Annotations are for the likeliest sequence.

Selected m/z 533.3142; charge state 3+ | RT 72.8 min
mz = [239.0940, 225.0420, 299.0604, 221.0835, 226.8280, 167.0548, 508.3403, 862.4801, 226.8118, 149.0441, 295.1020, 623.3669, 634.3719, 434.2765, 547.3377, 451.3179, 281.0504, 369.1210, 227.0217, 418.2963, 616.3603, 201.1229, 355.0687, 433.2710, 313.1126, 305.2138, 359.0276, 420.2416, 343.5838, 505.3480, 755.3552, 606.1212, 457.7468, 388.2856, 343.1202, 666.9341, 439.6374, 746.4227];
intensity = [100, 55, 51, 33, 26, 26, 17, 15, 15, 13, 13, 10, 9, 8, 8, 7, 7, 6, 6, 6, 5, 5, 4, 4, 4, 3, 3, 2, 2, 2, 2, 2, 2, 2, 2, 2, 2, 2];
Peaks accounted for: 305.21: cleaved tag | 418.30: b1 | 451.32: y1 | 508.34: y2 | 547.34: b2 | 616.36: b3-18 | 623.37: y3 | 634.37: b3 | 862.48: b5
Interpretation: [TMTpro]-LESLDLDGK[TMTpro]
Probability: 0.99
Mods: a TMTpro tag on the N-terminus and a TMTpro tag on K9
Chemical formula: C58[13C]14H122N12[15N]4O23
Calculated mass: 1596.9220 Da
Precursor error: -0.8 ppm
Intensity explained: 17%
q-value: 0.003
Protein: DUF2066 domain-containing protein (Bd2077, Q6MLD5)
Protein positions: 364-372
Protein's organism: Bdellovibrio bacteriovorus

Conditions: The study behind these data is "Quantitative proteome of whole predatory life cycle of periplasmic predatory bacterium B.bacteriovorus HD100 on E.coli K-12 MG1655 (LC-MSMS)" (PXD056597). In terms of species, the sample is from Bdellovibrio bacteriovorus HD100. Sample details: strain: HD100 and K-12 MG1655; material: cell pellet; genotype: wild type; medium: Ca/HEPES buffer. Cleavage enzyme: trypsin. The measurements were made on Orbitrap Fusion Lumos.